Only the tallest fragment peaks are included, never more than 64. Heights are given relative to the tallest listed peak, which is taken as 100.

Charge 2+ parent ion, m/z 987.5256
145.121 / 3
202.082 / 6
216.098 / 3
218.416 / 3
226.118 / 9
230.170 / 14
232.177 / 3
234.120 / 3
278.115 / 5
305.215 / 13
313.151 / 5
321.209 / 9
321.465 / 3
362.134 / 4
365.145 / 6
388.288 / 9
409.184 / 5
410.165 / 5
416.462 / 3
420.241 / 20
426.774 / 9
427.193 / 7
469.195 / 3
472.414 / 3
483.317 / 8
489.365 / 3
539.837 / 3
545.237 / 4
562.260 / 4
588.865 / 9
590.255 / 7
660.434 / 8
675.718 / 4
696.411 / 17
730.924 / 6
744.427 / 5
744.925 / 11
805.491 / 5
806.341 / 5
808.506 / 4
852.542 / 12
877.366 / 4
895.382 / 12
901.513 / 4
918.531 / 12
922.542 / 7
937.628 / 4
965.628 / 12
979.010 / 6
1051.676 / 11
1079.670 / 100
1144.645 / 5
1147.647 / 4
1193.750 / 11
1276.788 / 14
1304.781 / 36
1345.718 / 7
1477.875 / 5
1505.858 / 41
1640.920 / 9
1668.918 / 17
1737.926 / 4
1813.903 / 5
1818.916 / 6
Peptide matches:
1) [TMTpro]-DK[TMTpro]LNPQSNYSEA [almost certain, 99%]
Modified residues: a TMTpro tag on the N-terminus and a TMTpro tag on K2
Formula: C73[13C]14H138N18[15N]4O29
Calculated monoisotopic mass: 1973.0351 Da
Precursor error: +0.8 ppm
Explained intensity: 67%
Species: Mus musculus
Order not fixed by the main ion series: P5-Q6, S10-A12
Matched peaks:
- 202.082: internal-SN
- 216.098: internal-QS
- 226.118: internal-PQ
- 278.115: internal-NY
- 305.215: intact tag
- 313.151: internal-PQS
- 365.145: internal-SNY
- 420.241: b1
- 427.193: internal-NPQS
- 469.195: y4
- 590.255: internal-PQSNY
- 660.434: internal-K[TMTpro]LN
- 696.411: b7^2
- 744.427: b8-H2O^2
- 744.925: b8-NH3^2
- 852.542: b2
- 877.366: y8-H2O
- 895.382: y8
- 937.628: a3
- 965.628: b3
- 979.010: precursor-NH3^2
- 1051.676: a4
- 1079.670: b4
- 1276.788: a6
- 1304.781: b6
- 1505.858: b8
- 1640.920: a9
- 1668.918: b9
- 1737.926: b10-H2O

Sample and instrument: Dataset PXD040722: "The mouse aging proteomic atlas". Species of origin: Mus musculus. Recorded for this sample: strain: C57BL/6J; genotype: wild type; mixed in run: ages 6, 15, 24 and 30 months. Protein cleavage by trypsin. Analysis was carried out on Orbitrap Fusion Lumos.